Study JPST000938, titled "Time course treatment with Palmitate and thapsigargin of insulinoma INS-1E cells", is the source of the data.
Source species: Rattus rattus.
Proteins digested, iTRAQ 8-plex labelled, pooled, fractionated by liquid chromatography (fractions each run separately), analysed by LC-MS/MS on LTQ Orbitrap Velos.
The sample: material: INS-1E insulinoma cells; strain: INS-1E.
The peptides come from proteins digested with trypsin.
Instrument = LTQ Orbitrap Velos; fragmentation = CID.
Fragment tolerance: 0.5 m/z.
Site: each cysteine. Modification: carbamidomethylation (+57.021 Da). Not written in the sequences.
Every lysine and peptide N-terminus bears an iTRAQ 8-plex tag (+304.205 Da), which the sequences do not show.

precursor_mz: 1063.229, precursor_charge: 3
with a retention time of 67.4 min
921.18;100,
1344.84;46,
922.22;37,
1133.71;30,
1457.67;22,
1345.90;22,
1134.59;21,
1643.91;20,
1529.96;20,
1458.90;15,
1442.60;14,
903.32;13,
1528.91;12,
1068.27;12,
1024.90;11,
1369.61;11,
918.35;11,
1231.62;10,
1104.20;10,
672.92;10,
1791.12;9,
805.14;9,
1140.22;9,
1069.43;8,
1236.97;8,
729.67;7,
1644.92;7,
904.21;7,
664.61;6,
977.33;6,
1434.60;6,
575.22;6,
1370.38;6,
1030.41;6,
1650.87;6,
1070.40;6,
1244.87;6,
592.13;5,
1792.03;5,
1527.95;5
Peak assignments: 921.18 is y6 | 1068.27 is y7 +F | 575.22 is b3 +AAQ | 805.14 is b5 +TE | 918.35 is b6 +L | 1231.62 is b9 +GQQ | 1344.84 is b10 +I | 672.92 is b10++ | 1457.67 is b11 +L | 1528.91 is b12 +A | 1643.91 is b13 +D | 1024.90 is b16++ +FEE | 1133.71 is b18++ +AF | 1369.61 is b23++ | 592.13 is y3-NH3 | 903.32 is y6-H2O | 904.21 is y6-H2O M+1 | 922.22 is y6 M+1 | 1069.43 is y7 M+1 | 1345.90 is b10 M+1 | 1644.92 is b13 M+1
Shortlist:
#1 AAQTELGQQILADFEEAFPSQGTK [90%]
Mods: only the fixed ones
Chemical formula: C127[13C]14H223N35[15N]2O46
Calculated monoisotopic mass: 3186.6658 Da
Matched intensity: 71%
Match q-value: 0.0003
Order taken from the database: A1-Q3, T4-E5, G7-Q9, F14-E16, P19-T23